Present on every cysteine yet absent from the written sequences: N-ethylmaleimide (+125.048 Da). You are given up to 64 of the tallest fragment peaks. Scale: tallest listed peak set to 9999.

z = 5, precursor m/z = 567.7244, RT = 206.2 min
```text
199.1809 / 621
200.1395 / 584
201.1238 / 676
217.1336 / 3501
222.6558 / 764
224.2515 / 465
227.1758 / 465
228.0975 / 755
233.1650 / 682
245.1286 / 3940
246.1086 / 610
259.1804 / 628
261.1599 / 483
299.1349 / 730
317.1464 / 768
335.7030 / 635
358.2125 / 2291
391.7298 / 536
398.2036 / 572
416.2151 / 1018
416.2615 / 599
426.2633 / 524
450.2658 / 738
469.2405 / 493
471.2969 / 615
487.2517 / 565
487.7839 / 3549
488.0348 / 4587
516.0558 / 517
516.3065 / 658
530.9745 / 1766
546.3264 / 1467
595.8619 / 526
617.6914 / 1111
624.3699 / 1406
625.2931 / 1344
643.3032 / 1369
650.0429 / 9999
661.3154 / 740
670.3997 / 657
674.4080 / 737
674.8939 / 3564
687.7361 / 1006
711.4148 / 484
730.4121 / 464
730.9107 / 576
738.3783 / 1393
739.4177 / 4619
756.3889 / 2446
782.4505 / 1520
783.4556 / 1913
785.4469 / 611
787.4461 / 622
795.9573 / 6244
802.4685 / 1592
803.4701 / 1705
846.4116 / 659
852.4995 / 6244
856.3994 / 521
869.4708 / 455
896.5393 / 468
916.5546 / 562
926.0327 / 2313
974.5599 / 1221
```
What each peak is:
- 222.66: y3^2 +IRR
- 670.40: y5 +PE
- 335.70: y5^2
- 546.33: y9^2
- 595.86: y10^2 +V
- 624.37: y11^2 +G
- 674.89: y12^2 +T
- 450.27: y12^3
- 739.42: y13^2 +E
- 795.96: y14^2 +L
- 530.97: y14^3
- 852.50: y15^2 +L
- 926.03: y16^2 +F
- 617.69: y16^3
- 974.56: y17^2 +P
- 650.04: y17^3
- 687.74: y18^3 +L
- 783.46: y21^3 +SSI
- 246.11: b3 +SGT
- 317.15: b4 +A
- 416.22: b5 +V
- 487.25: b6 +A
- 661.32: b8 +SS
- 730.41: y13-18^2
- 787.45: y14-17^2
- 228.10: b3-18
- 299.13: b4-18
- 398.20: b5-18
- 469.24: b6-18
- 643.30: b8-18
- 756.39: b9-18
- 869.47: b10-18
- 199.18: internal IL-28
- 201.12: internal SI
- 217.13: internal PF-28
- 227.18: internal IL
- 233.17: internal FL-28
- 245.13: internal PF
- 261.16: internal FL
- 358.21: internal LPF
- 471.30: internal ILPF
- 730.91: y13-18^2+i
Possible peptides:
1. SGTAVASSILPFLLETGVGHKVPEIRR (99%)
Modified residues: none
Calculated monoisotopic mass: 2833.5814 Da
Share of listed intensity explained: 75%
Backbone bonds with an ion: 17 of 26
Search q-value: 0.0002
From protein: Proteasome-associated protein ECM29 homolog (CG8858, Q9V677)
Position in protein: 1268-1294
Probable co-eluting peptide: LRDLVNALQDLSVLK (3+), giving y6 674.41, b6 711.41, b7 782.45, y7 802.47

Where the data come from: The sample comes from Drosophila melanogaster. Sample details: strain: S2R+; material: cells; genotype: control knockdown (lacZ dsRNA). Digest: trypsin. Tandem mass spectra were obtained on Q Exactive Plus by means of HCD fragmentation.